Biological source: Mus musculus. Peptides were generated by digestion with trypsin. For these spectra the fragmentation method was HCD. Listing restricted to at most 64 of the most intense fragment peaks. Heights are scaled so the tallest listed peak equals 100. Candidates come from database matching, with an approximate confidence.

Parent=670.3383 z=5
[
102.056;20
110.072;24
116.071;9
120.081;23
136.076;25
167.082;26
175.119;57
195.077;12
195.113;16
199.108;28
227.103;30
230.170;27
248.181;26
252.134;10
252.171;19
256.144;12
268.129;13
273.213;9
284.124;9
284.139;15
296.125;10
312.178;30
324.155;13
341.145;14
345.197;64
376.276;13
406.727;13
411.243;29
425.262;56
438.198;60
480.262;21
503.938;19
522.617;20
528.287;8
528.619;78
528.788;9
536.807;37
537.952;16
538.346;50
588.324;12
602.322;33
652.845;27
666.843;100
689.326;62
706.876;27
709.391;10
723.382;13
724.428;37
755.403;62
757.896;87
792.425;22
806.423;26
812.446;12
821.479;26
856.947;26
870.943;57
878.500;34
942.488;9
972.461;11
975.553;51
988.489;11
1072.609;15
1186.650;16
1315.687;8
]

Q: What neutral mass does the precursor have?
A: Subtract 1.00728 from the m/z and multiply the result by 5: 3346.655 Da.

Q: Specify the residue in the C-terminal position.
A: Arginine, R.

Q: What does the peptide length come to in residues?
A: It contains 27 residues.

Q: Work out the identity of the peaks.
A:
- 175.119: y1 +R
- 312.178: y2 +H
- 425.262: y3 +L
- 538.346: y4 +I
- 724.428: y5 +W
- 821.479: y6 +P
- 411.243: y6 2+
- 878.500: y7 +G
- 975.553: y8 +P
- 1072.609: y9 +P
- 536.807: y9 2+
- 1186.650: y11 +GG
- 1315.687: y12 +E
- 706.876: y13 2+ +P
- 755.403: y14 2+ +P
- 503.938: y14 3+
- 345.197: b1 +[+229.1629]-D
- 812.446: b5
- 406.727: b5 2+
- 480.262: b6 2+ +F
- 528.788: b7 2+ +P
- 602.322: b8 2+ +F
- 666.843: b9 2+ +E
- 723.382: b10 2+ +L
- 942.488: b6-NH3
- 757.896: b11-H3PO4 2+
- 806.423: b12-H3PO4 2+
- 870.943: b13-H3PO4 2+
- 195.113: internal PP
- 199.108: internal PE-CO
- 227.103: internal PE
- 252.134: internal GPP
- 256.144: internal PW-CO
- 284.124: internal PEG
- 284.139: internal PW
- 324.155: internal PEP
- 341.145: internal PEGG
- 438.198: internal PPEGG
- 102.056: imm. E
- 110.072: imm. H
- 120.081: imm. F
- 230.170: tag ion

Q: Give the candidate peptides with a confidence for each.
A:
- [+229.1629]-DPVRDFPFELS[+79.9663]PEPPEGGPPGPWILHR 99%